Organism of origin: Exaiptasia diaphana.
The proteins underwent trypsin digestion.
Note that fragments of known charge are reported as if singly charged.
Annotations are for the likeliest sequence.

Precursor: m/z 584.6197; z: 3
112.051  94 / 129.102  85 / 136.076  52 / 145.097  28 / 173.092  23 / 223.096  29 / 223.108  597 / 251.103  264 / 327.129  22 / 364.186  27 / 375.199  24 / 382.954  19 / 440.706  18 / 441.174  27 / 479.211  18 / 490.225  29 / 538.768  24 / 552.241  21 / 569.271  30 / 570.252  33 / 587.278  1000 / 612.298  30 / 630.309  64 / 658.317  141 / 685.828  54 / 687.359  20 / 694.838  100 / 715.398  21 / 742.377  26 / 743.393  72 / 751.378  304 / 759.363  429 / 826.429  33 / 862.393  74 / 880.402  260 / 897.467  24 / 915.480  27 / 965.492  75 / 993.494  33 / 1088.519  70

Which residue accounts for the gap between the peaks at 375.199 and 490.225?
Measured gap 115.026 versus residue mass 115.027: a match to aspartate (D).

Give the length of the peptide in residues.
It has 16 residues.

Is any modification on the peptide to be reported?
None.

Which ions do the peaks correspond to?
375.199: y3 +NNK
490.225: y4 +D
587.278: y5 +P
658.317: y6 +A
759.363: y7 +T
1088.519: y10 +DTI
694.838: y13 2+ +DGK
751.378: y14 2+ +L
251.103: b2 +SY
364.186: b3 +L
479.211: b4 +D
880.402: b8
440.706: b8 2+
993.494: b9 +I
129.102: y1-H2O
569.271: y5-H2O
570.252: y5-NH3
685.828: y13-H2O 2+
742.377: y14-H2O 2+
862.393: b8-H2O
538.768: b10-H2O 2+
223.108: a2
965.492: a9
145.097: TA-CO internal
173.092: TA internal
327.129: PDN internal
441.174: PDNN internal
136.076: immonium Y

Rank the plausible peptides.
SYLDGKDTITAPDNNK
Match confidence: 0.99

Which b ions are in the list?
b2, b3, b4, b8 and b9.

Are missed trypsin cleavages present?
Yes; the enzyme missed 1, after K6.